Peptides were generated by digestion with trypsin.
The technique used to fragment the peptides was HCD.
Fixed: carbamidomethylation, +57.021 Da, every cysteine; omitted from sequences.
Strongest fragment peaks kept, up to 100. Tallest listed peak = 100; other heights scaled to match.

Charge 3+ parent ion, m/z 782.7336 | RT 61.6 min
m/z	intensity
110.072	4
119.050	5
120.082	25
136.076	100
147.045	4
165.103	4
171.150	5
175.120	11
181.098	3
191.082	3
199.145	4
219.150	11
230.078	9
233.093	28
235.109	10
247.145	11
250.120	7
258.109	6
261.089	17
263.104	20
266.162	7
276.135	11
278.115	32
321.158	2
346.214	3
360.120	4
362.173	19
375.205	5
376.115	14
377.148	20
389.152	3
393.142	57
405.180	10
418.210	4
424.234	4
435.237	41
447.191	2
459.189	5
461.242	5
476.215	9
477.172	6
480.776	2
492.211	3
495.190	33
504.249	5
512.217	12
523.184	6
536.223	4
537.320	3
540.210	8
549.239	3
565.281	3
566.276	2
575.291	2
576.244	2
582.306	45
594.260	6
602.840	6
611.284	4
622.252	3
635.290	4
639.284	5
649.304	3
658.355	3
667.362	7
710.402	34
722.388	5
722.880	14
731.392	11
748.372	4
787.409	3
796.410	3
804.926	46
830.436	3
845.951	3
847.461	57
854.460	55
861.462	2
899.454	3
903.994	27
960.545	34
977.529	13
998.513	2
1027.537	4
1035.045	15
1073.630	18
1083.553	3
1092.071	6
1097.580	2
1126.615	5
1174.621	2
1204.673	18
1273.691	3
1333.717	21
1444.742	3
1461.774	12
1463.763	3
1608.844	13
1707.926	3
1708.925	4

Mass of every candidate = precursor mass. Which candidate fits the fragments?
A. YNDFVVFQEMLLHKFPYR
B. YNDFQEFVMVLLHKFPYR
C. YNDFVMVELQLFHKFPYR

Which one? A, YNDFVVFQEMLLHKFPYR. Match counts for b and y ions: 28 for A, 17 for B and 16 for C.

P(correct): 99%
Assigned peaks: 110.072 is immonium H, 120.082 is immonium F, 136.076 is immonium Y, 171.150 is internal VV-CO, 175.120 is y1, 199.145 is internal VV, 219.150 is internal FV-CO, 230.078 is internal ND, 235.109 is internal DF-CO, 247.145 is internal FV, 250.120 is a2, 258.109 is internal QE, 261.089 is b2-NH3, 263.104 is internal DF, 266.162 is internal HK, 276.135 is internal FQ, 278.115 is b2, 321.158 is y2-NH3, 346.214 is internal FVV, 362.173 is internal DFV, 375.205 is internal VFQ, 376.115 is b3-NH3, 377.148 is internal NDF, 389.152 is internal QEM, 393.142 is b3, 405.180 is internal FQE, 418.210 is y3-NH3, 424.234 is y6²⁺, 435.237 is y3, 461.242 is internal DFVV, 476.215 is internal NDFV, 480.776 is y7²⁺, 504.249 is internal VFQE, 512.217 is a4, 523.184 is b4-NH3, 536.223 is internal FQEM, 537.320 is y8²⁺, 540.210 is b4, 565.281 is y4-NH3, 582.306 is y4, 602.840 is y9²⁺, 611.284 is a5, 622.252 is b5-NH3, 639.284 is b5, 658.355 is y10-H2O²⁺, 667.362 is y10²⁺, 710.402 is y5, 722.388 is y11-H2O²⁺, 722.880 is y11-NH3²⁺, 731.392 is y11²⁺, 796.410 is y12-NH3²⁺, 804.926 is y12²⁺, 830.436 is y6-NH3, 845.951 is y13-NH3²⁺, 847.461 is y6, 854.460 is y13²⁺, 903.994 is y14²⁺, 960.545 is y7, 977.529 is y15²⁺, 1035.045 is y16²⁺, 1073.630 is y8, 1083.553 is y17-NH3²⁺, 1092.071 is y17²⁺, 1204.673 is y9, 1333.717 is y10, 1444.742 is y11-NH3, 1461.774 is y11, 1608.844 is y12, 1707.926 is y13, 1708.925 is y13 iso1